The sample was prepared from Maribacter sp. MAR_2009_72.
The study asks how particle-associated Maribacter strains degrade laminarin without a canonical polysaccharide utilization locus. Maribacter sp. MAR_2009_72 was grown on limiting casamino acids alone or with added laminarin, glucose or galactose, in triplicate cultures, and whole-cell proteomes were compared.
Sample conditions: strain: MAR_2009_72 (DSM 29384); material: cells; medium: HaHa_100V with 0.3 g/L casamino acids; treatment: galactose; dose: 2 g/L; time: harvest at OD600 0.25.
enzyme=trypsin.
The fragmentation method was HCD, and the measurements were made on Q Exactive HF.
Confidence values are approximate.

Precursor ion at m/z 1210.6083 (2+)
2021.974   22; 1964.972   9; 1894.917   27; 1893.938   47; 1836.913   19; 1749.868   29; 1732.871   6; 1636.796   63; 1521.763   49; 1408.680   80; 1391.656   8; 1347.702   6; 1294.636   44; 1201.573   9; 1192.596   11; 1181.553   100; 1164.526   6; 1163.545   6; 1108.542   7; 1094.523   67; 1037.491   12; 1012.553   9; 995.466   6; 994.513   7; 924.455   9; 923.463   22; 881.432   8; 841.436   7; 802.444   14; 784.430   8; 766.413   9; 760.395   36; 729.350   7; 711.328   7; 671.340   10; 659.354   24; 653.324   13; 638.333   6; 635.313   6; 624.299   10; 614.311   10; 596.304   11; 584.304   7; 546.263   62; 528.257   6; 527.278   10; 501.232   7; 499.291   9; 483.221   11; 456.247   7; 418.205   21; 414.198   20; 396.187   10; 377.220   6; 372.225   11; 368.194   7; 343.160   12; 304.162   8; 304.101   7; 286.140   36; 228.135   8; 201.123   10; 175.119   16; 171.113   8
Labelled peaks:
- b2, 171.113
- y1, 175.119
- int SL, 201.123
- int LN, 228.135
- b3, 286.140
- y2, 304.162
- int DLN, 343.160
- y3, 418.205
- b5, 456.247
- a6, 499.291
- b6, 527.278
- y4-H2O, 528.257
- y4, 546.263
- b7, 584.304
- b8-H2O, 653.324
- y5, 659.354
- b8, 671.340
- y6, 760.395
- b9-H2O, 766.413
- b9, 784.430
- b10-H2O, 881.432
- y7, 923.463
- b11-H2O, 994.513
- y8, 1037.491
- y9, 1094.523
- y10-H2O, 1163.545
- y10-NH3, 1164.526
- y10, 1181.553
- y11, 1294.636
- y12-NH3, 1391.656
- y12, 1408.680
- y13, 1521.763
- y14, 1636.796
- y15-NH3, 1732.871
- y15, 1749.868
- y16, 1836.913
- y17, 1893.938
- y18, 1964.972
- y19, 2021.974
Top candidate: GIDLGAGSLDLNLSGNYTIQNER (prob. 0.99)
Molecular formula: C102H166N30O38 | Calculated mass: 2419.1979 Da | Precursor error: +1.7 ppm | Bonds covered: 21 of 22 | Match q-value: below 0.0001 | Order not shown by the fragments: G1-I2